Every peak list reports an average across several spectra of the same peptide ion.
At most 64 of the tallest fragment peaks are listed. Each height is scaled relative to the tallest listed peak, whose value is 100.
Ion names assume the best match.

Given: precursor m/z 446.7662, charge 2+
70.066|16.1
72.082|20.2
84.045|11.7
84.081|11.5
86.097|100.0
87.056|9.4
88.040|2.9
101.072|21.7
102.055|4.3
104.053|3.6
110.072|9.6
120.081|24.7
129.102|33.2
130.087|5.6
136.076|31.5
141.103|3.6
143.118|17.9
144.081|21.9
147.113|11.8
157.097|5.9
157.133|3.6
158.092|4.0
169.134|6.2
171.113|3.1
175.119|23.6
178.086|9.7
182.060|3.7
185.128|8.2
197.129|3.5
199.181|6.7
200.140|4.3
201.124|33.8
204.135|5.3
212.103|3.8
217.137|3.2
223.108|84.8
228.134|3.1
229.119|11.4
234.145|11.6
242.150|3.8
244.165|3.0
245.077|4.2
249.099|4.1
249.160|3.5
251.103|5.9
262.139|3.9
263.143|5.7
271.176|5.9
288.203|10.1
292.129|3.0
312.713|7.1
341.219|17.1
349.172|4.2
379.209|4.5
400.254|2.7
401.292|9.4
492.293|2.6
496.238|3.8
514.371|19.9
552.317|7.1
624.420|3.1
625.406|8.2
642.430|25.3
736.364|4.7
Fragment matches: 175.12 = y1 +R; 288.20 = y2 +L; 401.29 = y3 +I; 514.37 = y4 +L; 642.43 = y5 +Q; 251.10 = b2 +SY; 158.09 = y1-NH3; 271.18 = y2-NH3; 625.41 = y5-NH3; 223.11 = a2; 242.15 = QL internal; 292.13 = YQ internal; 84.05 = immonium Q-NH3; 86.10 = immonium L/I; 101.07 = immonium Q; 136.08 = immonium Y
Top candidate: SYQLILR [0.99]
PTMs: none
Chemical formula: C41H69N11O11
Intensity explained: 48%
Bond coverage: 5 of 6

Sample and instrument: Organism(s): Escherichia coli. Fragmented using HCD.